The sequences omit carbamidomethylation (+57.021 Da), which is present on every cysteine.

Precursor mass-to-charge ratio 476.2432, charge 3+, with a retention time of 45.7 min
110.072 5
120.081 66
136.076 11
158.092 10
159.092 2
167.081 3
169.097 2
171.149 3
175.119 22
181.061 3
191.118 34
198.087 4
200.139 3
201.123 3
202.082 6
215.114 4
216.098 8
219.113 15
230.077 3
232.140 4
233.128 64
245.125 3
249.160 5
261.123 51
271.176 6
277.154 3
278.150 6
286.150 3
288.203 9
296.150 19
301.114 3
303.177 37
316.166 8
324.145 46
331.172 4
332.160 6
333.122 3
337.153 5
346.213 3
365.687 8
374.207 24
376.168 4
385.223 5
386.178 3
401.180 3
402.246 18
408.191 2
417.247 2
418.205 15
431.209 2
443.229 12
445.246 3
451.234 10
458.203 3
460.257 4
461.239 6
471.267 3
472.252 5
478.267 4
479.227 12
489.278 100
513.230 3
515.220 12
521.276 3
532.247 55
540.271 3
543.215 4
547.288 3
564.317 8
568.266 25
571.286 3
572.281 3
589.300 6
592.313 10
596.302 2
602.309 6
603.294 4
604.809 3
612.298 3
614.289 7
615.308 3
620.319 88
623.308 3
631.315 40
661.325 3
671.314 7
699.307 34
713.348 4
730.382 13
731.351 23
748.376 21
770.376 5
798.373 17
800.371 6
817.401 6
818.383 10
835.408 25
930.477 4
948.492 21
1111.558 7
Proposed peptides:
1. FAPYLSQMSNLR (confident)
Elemental formula: C64H99N17O18S
Calculated monoisotopic mass: 1425.7075 Da
Bond coverage: 10 of 11
Residues whose order the peaks leave open: F1-A2
Identified fragments: 120.081 immonium F | 136.076 immonium Y | 158.092 y1-NH3 | 169.097 internal AP | 175.119 y1 | 191.118 a2 | 198.087 internal SQ-H2O | 201.123 internal LS | 202.082 internal SN | 216.098 internal SQ | 219.113 b2 | 233.128 internal PY-CO | 249.160 internal YL-CO | 261.123 internal PY | 271.176 y2-NH3 | 277.154 internal YL | 288.203 y2 | 316.166 b3 | 332.160 internal APY | 333.122 internal MSN | 365.687 y6-H2O++ | 374.207 internal PYL | 385.223 y3-NH3 | 402.246 y3 | 418.205 y7++ | 445.246 internal APYL | 451.234 a4 | 461.239 internal PYLS | 471.267 y4-H2O | 472.252 y4-NH3 | 479.227 b4 | 489.278 y4 | 564.317 a5 | 589.300 internal PYLSQ | 592.313 b5 | 602.309 y5-H2O | 603.294 y5-NH3 | 604.809 y10++ | 620.319 y5 | 631.315 y11-H2O++ | 731.351 y6-NH3 | 748.376 y6 | 817.401 y7-H2O | 818.383 y7-NH3 | 835.408 y7 | 930.477 y8-H2O | 948.492 y8 | 1111.558 y9

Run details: Taxonomy: Homo sapiens. The digestion used trypsin. MS2 fragmentation method: HCD.